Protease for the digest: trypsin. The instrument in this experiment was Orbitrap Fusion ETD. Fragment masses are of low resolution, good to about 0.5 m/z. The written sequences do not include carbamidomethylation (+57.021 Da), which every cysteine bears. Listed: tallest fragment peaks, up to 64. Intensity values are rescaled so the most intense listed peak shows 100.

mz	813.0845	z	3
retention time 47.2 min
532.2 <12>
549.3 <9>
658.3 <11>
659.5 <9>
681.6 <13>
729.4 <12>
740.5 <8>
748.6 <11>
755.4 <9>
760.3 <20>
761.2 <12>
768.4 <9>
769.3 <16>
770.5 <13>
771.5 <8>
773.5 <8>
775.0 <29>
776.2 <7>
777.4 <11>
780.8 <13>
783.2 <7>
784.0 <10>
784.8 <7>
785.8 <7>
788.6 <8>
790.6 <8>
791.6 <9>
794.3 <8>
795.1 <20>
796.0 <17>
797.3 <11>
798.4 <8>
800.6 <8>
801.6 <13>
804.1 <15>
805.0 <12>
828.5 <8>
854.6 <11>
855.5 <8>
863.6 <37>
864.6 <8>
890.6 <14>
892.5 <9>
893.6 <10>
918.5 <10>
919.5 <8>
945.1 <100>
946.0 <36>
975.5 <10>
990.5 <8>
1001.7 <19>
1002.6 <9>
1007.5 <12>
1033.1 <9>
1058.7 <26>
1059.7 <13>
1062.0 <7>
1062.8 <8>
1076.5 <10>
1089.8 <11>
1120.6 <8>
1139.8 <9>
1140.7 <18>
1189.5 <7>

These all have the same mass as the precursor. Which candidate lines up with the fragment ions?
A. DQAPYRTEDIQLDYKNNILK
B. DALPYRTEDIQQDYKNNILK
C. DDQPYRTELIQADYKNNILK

A - DQAPYRTEDIQLDYKNNILK. Matching b and y ions: 15 for A, 11 for B and 10 for C.

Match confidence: 99%
Interpreted peaks: 681.6 [y11²⁺], 729.4 [y6], 773.5 [b13²⁺], 892.5 [y7], 990.5 [y8-NH3], 1007.5 [y8], 1033.1 [b17²⁺], 1062.0 [y17²⁺], 1076.5 [b9], 1089.8 [b18²⁺], 1120.6 [y9], 1189.5 [b10]